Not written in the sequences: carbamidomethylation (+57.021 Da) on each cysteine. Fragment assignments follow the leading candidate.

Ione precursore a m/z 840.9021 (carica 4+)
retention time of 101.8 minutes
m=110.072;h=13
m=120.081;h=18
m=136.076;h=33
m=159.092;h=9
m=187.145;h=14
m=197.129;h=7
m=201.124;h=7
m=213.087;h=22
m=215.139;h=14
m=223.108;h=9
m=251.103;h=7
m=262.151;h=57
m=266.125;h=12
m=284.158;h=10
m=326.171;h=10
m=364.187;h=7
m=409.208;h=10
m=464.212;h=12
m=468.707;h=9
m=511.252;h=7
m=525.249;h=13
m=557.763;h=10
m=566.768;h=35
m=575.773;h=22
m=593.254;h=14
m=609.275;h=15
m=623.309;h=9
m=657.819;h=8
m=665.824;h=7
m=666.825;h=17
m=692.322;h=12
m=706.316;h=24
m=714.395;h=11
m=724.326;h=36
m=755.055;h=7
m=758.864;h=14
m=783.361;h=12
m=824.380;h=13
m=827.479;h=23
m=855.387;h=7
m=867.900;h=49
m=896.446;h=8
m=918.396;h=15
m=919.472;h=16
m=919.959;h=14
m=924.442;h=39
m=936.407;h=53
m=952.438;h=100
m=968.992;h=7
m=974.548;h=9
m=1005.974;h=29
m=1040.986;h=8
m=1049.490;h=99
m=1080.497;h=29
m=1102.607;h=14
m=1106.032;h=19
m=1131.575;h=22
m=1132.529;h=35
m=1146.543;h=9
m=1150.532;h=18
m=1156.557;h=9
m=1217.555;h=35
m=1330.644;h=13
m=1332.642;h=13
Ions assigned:
mz,ion
262.15,y2+
464.21,y4+
593.25,y5+
692.32,y6+
855.39,y7+
952.44,y8+
1080.50,y9+
1217.56,y10+
1330.64,y11+
665.82,y11++
758.86,y12++
824.38,y13++
867.90,y14++
924.44,y15++
1005.97,y16++
1106.03,y18++
1156.56,y19++
724.33,b7+
936.41,b9+
468.71,b9++
1049.49,b10+
525.25,b10++
1150.53,b11+
575.77,b11++
1040.99,y17-NH3++
706.32,b7-H2O+
918.40,b9-H2O+
1132.53,b11-H2O+
566.77,b11-H2O++
623.31,b12-H2O++
1332.64,b13-H2O+
666.83,b13-H2O++
215.14,a2+
201.12,internal LS
213.09,internal DP
223.11,internal SY-CO
251.10,internal SY
266.13,internal HQ
326.17,internal PDL
364.19,internal LSY
110.07,imm H
136.08,imm Y
159.09,imm W
Sequences that fit:
#1 ELAHTGDPDLTLSYLSMWLHQPYVESDSR [confident, 99%]
Modifications: none
Molecular formula: C149H222N38O49S
Bond coverage: 18 of 28
Protein's organism: Homo sapiens
Neutral mass: 3359.579 Da
Residues whose order the peaks leave open: E1-D7, P8-D9, L12-S13, S26-D27, S28-R29

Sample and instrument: Species of origin: Homo sapiens. Recorded for this sample: material: kidney tissue; method: LC-MS/MS, Q Exactive HF. Protease for the digest: trypsin. Spectra were acquired by HCD fragmentation.